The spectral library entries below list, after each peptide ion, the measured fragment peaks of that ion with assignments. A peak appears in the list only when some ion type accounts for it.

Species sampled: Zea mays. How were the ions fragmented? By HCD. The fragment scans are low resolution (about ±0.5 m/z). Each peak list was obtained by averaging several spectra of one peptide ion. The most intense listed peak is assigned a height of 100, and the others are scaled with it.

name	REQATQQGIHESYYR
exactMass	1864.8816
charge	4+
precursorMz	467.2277
         mz  norm. int.  assignment
-----------------------------------
      136.1          55      imm. Y
      158.2          47       y1-17
      175.2         100          y1
      286.2          41          b2
      386.3          25          a3
      414.3          95          b3
      415.3          29        b3+i
      427.8          51 y6(2+) or y10(3+)
      457.4          71          a4
      485.3          69          b4
      486.3          22        b4+i
      501.5          29          y3
      512.9          26      y8(2+)
      586.4          24          b5
      588.4          79          y4
      589.4          22        y4+i
      717.4          90          y5
      718.4          31        y5+i
      854.5          60          y6
     1024.6          21          y8
END
Confidence: confident

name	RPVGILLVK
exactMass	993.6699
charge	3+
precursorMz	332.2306
         mz  norm. int.  assignment
-----------------------------------
      130.1          27       y1-17
      147.1          54          y1
      237.1          13 y4(2+) or b2-17
      246.2          35          y2
      254.2          32          b2
      325.3           6          a3
      335.2           4       b3-18
      353.3           9          b3
      359.4          14          y3
      410.3         100          b4
      411.3          16        b4+i
      472.5          10          y4
      523.5          20          b5
      524.5           4        b5+i
      636.5           4          b6
END
Confidence: confident

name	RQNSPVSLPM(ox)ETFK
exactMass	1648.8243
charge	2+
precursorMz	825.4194
         mz  norm. int.  assignment
-----------------------------------
      147.2          17          y1
      294.2          18          y2
      395.3          15          y3
      486.4          11          b4
      524.5           7          y4
      682.5          20          b6
      768.5          26          y6
      854.6          41          a8
      865.6           9       b8-17
      882.6         100          b8
      883.6          28        b8+i
     1255.8           9         b11
     1256.7           5       b11+i
     1356.7           7         b12
     1357.8           5       b12+i
END
Confidence: confident